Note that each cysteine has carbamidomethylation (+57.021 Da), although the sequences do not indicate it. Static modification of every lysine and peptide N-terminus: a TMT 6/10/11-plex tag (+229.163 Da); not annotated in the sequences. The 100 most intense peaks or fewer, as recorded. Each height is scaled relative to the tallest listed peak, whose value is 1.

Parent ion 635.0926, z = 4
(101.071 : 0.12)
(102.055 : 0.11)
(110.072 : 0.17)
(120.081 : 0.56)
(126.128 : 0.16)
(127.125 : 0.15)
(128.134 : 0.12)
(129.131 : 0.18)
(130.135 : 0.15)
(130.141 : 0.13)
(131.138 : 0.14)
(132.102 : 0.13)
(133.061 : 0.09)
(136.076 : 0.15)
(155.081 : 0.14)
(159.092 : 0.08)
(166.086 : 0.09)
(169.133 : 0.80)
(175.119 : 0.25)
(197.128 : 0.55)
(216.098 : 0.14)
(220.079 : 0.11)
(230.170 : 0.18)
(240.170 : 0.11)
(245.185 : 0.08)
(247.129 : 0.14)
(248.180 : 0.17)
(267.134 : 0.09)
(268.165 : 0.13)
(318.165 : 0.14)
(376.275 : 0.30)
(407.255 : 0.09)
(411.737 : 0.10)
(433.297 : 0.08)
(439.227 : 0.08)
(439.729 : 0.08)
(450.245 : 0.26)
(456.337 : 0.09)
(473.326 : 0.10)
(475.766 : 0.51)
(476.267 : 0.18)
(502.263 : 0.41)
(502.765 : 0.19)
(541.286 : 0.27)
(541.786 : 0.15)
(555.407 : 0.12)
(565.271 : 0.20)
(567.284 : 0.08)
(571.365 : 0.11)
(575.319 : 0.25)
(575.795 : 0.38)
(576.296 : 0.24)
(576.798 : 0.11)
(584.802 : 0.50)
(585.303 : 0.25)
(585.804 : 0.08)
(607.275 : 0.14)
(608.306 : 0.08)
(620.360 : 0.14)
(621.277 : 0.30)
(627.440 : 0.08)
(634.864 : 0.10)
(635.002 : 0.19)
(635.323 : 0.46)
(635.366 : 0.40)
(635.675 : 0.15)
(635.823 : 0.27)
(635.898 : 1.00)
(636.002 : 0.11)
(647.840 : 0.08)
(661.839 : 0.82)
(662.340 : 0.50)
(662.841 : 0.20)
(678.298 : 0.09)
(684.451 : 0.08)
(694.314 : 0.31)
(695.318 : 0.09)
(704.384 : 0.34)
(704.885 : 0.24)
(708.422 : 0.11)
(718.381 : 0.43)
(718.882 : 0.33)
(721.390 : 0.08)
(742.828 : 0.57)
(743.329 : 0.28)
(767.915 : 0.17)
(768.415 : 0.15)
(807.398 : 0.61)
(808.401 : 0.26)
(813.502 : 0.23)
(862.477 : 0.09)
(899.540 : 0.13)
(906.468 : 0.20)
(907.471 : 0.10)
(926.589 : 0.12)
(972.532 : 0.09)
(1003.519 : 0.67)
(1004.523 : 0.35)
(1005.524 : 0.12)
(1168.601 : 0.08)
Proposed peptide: DLIHNQMSPGLVPVIEDFQR, probability 99%
Molecular formula: C110[13C]4H182N29[15N]O33S
Precursor mass error: +4.0 ppm
Share of listed intensity explained: 61%
Bond coverage: 15 of 19
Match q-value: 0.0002
Residues whose order the peaks leave open: D1-I3, P9-G10, F18-Q19
Matched peaks: y1 (175.119), y3 (450.245), y4 (565.271), y5 (694.314), y6 (807.398), y7 (906.468), y8 (1003.519), y8^2 (502.263), b3 (571.365), b4 (708.422), b5^2 (411.737), b6^2 (475.766), b7^2 (541.286), b8 (1168.601), b8^2 (584.802), b10^2 (661.839), b11^2 (718.381), b12^2 (767.915), b8-18^2 (575.795), int(PG) (155.081), int(VP-28) (169.133), int(VP) (197.128), int(PGL) (268.165), Imm-Q (101.071), Imm-E (102.055), Imm-H (110.072), Imm-F (120.081), intact tag (230.170), reporter ion (126.128), reporter ion (127.125), reporter ion (128.134), reporter ion (129.131), reporter ion (130.135), reporter ion (130.141), reporter ion (131.138), b6^2 isotope (476.267), y8^2 isotope (502.765), b7^2 isotope (541.786), b8-18^2 isotope (576.296), b8-18^2 2nd isotope (576.798), b8^2 isotope (585.303), b8^2 2nd isotope (585.804), b10^2 isotope (662.340), b10^2 2nd isotope (662.841), y5 isotope (695.318), b11^2 isotope (718.882), b12^2 isotope (768.415), y6 isotope (808.401), y7 isotope (907.471), y8 isotope (1004.523), y8 2nd isotope (1005.524)

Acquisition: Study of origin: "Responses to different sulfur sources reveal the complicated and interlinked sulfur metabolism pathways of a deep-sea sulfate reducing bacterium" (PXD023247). Organism of origin: Oceanidesulfovibrio marinus. Sample details: run type: fraction series; strain: CS1; material: cells. Proteolytic enzyme: trypsin. Instrument: Q Exactive Plus, HCD.